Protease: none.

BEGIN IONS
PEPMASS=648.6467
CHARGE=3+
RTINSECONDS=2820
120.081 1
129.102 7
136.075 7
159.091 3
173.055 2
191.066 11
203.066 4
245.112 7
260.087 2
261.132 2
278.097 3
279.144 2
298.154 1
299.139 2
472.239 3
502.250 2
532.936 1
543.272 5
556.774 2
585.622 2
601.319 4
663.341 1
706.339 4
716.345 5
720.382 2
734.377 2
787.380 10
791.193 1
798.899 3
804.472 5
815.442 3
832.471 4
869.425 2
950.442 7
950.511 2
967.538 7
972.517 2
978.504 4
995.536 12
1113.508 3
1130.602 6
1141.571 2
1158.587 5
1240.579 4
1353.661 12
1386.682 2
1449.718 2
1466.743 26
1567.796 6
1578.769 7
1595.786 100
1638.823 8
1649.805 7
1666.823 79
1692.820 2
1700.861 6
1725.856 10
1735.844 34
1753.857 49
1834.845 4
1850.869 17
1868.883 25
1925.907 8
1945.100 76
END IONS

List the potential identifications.
1. NHEGVRRFDEILEASDG (confidence 0.98)

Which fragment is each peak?
y2 +DG 191.066 | y3 +S 278.097 | y15 1692.820 | b10 1240.579 | b11 +I 1353.661 | b12 +L 1466.743 | b13 +E 1595.786 | b14 +A 1666.823 | b15 +S 1753.857 | b16 +D 1868.883 | y2-H2O 173.055 | y3-H2O 260.087 | b8-H2O 978.504 | b12-NH3 1449.718 | b13-NH3 1578.769 | b14-NH3 1649.805 | b15-H2O 1735.844 | b16-H2O 1850.869 | a13 1567.796 | a14 1638.823 | a15 1725.856 | SD internal 203.066 | Imm-F 120.081
Looks chimeric with: WKKEFIYYADVKEPE, charge 3, m/z 649.00; its peaks: y2 245.112 | y4 502.250 | y5 601.319 | y6 716.345 | y7 787.380 | b6 832.471 | y8 950.442 | b7 995.536 | y9 1113.508 | b8 1158.587 | b13 1700.861